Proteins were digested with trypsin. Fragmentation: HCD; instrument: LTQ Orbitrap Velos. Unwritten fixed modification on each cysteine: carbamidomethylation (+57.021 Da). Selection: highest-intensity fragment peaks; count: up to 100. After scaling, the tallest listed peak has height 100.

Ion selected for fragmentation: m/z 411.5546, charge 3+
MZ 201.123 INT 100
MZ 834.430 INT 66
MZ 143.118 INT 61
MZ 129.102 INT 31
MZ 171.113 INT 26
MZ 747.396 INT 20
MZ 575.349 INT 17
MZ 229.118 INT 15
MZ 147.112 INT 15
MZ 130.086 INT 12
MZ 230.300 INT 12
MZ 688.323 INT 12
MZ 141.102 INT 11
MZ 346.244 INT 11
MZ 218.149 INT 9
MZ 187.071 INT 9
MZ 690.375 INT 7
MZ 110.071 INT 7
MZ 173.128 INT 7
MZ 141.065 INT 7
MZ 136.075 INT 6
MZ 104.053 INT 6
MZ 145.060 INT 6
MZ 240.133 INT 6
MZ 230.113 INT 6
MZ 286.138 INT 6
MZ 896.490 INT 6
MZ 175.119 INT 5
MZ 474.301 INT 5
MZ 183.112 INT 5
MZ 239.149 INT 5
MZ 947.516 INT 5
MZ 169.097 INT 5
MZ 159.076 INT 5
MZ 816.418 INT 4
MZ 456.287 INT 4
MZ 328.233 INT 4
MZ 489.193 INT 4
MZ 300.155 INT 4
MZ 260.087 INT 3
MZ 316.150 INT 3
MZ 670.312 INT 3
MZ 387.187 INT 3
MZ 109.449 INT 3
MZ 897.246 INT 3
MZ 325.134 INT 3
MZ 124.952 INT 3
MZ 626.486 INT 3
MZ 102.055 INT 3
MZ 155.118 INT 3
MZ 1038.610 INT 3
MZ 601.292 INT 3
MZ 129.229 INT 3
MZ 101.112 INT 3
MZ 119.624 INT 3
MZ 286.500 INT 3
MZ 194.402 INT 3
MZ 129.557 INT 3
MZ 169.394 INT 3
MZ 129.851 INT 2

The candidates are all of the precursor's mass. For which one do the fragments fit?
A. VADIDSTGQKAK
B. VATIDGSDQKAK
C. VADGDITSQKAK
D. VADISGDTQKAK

D, that is, VADISGDTQKAK.

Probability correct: 0.99
Matched peaks: y1 +K (147.112); y2 +A (218.149); y3 +K (346.244); y4 +Q (474.301); y5 +T (575.349); y6 +D (690.375); y7 +G (747.396); y8 +S (834.430); y9 +I (947.516); b2 +VA (171.113); b3 +D (286.138); y1-H2O (129.102); y1-NH3 (130.086); y2-NH3 (201.123); y3-H2O (328.233); y8-H2O (816.418); a2 (143.118); int SG (145.060); int AD-CO (159.076); int AD (187.071); int DI (229.118); int TQ (230.113); int SGD (260.087); int ADI (300.155); int DIS (316.150); int ADIS (387.187)